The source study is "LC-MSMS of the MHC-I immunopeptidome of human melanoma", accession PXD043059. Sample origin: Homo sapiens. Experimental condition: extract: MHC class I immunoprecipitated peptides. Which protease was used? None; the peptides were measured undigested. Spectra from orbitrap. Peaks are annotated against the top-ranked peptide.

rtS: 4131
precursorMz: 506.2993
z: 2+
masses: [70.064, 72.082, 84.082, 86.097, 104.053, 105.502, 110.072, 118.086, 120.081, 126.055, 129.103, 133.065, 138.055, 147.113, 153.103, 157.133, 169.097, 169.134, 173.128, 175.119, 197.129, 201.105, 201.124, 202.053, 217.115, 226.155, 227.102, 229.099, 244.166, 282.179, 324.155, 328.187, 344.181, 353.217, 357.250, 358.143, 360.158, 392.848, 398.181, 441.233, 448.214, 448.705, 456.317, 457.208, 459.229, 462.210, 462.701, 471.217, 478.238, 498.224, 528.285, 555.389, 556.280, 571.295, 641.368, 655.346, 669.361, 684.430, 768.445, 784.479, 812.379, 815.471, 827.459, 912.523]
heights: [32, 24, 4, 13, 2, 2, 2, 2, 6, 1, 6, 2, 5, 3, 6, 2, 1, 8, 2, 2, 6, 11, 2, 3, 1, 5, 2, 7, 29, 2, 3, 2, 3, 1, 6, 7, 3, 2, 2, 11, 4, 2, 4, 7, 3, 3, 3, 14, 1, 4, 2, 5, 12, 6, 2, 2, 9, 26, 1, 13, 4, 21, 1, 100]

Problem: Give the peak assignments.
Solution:
- 147.11: y1
- 244.17: y2
- 357.25: y3
- 456.32: y4
- 555.39: y5
- 684.43: y6
- 815.47: y7
- 912.52: y8
- 197.13: b2
- 457.21: b4
- 556.28: b5
- 655.35: b6
- 129.10: y1-18
- 226.16: y2-18
- 169.13: a2
- 528.29: a5
- 201.11: PM-28 internal
- 229.10: PM internal
- 328.19: EVV internal
- 358.14: PME internal
- 360.16: MEV internal
- 459.23: MEVV internal
- 669.36: PMEVVL internal
- 70.06: immonium P
- 72.08: immonium V
- 84.08: immonium K-17
- 86.10: immonium L/I
- 104.05: immonium M

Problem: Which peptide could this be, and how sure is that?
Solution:
1. VPMEVVLPK | confident, 99%

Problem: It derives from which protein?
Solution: Small integral membrane protein 3 (SMIM3, Q9BZL3), residues 7 to 15.

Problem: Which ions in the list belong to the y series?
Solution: y1, y2, y3, y4, y5, y6, y7 and y8.

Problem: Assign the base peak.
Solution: The annotation at m/z 912.523 is y8, which stands for the last 8 residues (PMEVVLPK), charge 1+.

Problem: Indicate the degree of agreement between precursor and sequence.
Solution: The m/z calculates to 506.2990, so the error is +0.6 ppm.